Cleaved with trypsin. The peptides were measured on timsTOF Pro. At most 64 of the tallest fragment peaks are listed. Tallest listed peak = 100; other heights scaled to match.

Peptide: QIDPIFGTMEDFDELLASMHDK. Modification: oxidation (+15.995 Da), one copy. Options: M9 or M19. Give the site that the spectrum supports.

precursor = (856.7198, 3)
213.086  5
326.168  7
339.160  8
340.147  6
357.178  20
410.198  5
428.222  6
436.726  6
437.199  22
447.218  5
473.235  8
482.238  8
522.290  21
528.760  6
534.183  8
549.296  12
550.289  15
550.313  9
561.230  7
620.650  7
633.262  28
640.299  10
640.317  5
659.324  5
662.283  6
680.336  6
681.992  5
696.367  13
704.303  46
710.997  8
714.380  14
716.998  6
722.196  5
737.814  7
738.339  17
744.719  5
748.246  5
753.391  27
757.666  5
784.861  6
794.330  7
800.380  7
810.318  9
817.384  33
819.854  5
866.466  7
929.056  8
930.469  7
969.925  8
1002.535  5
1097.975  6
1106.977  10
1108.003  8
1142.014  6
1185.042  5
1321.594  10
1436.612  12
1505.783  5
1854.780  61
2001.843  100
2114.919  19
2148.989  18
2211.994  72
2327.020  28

site: M19 | peptide: QIDPIFGTMEDFDELLASM(+15.99)HDK. The site that agrees with y_5+ at 633.262, y_6+ at 704.303 and y_7+ at 817.384 is M19 and not M9.

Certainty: 99%
Explained peaks:
ion	m/z
y_5+	633.262
y_6+	704.303
y_7+	817.384
y_8+	930.469
y_11+	1321.594
y_12+	1436.612
y_16+	1854.780
y_17+	2001.843
y_18+	2114.919
y_19+	2211.994
y_20+	2327.020
b_3+	357.178
b_6+	714.380
y_6-CH4SO+	640.299
y_8-CH4SO+	866.466
y_19-NH3++	1097.975
b_3-H2O+	339.160
b_3-NH3+	340.147
b_4-NH3+	437.199
b_5-H2O+	549.296
b_5-NH3+	550.289
b_6-H2O+	696.367
b_7-H2O+	753.391
DP internal	213.086
IDP internal	326.168
DPIF internal	473.235